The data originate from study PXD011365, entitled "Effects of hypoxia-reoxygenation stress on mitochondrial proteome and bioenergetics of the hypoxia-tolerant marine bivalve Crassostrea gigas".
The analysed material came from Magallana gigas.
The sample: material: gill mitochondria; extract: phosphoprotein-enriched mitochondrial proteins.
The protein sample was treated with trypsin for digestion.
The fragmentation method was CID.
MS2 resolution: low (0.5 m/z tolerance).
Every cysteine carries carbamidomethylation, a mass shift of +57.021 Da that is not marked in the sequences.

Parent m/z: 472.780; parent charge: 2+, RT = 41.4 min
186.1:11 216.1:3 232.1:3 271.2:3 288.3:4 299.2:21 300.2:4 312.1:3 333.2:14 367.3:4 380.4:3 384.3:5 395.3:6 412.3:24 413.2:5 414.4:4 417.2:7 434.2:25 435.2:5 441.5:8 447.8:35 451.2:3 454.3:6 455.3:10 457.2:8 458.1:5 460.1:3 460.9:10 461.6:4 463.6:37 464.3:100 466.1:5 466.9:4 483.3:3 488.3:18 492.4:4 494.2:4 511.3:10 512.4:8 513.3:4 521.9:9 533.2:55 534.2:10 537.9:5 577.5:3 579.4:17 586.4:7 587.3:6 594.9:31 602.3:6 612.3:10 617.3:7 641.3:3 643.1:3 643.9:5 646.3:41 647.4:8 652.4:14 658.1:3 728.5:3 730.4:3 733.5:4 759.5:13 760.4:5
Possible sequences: {"ANLIVTGTR": "99%"}
Protein match: UspA domain-containing protein (A0A8W8MRT0)
Position in protein: 107-115
Organism: Magallana gigas
Peak annotations:
533.2,y5
646.3,y6
463.6,prec-H2O 2+
434.2,y4
412.3,b4
299.2,b3
652.4,b7-NH3
333.2,y3
759.5,y7
186.1,b2
511.3,b5
534.2,y5 13C
612.3,b6
647.4,y6 13C
417.2,y4-NH3
395.3,b4-NH3
435.2,y4 13C
760.4,y7 13C
413.2,b4 13C
494.2,b5-NH3
271.2,a3